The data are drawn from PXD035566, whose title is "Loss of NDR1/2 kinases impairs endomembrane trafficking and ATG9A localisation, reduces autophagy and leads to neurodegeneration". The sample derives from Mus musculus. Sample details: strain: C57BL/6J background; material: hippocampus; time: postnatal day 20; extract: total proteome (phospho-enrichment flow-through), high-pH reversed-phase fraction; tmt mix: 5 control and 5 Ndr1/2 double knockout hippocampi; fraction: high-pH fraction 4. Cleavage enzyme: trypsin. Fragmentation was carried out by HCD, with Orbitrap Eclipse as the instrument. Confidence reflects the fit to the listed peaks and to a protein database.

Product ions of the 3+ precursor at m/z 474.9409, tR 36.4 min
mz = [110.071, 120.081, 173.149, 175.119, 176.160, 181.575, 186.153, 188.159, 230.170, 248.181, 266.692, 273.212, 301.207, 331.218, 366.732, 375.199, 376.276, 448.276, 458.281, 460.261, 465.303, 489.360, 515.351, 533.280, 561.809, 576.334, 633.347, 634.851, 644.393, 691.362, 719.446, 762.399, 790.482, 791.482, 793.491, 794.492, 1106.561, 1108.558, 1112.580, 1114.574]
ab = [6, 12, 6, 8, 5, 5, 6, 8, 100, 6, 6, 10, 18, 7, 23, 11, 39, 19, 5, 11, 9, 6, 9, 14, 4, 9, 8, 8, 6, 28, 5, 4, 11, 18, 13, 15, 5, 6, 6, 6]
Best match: [TMT6plex]-AFQDAERK[TMT6plex] (very strong, 99%)
Modified residues: a TMT 6/10/11-plex tag on the N-terminus and a TMT 6/10/11-plex tag on K8 | Calculated mass: 1421.8033 Da | Mass error: -1.7 ppm | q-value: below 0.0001 | Neutral mass: 1421.801 Da
Explained peaks: tag ion 230.170; y1 376.276; b4 691.362; y4(2+) 366.732; b2 448.276; b1 301.207; F immonium 120.081; a1 273.212; b3 576.334; y2-17 515.351; y2(2+) 266.692; y3-17 644.393; y7(2+) 561.809; b5 762.399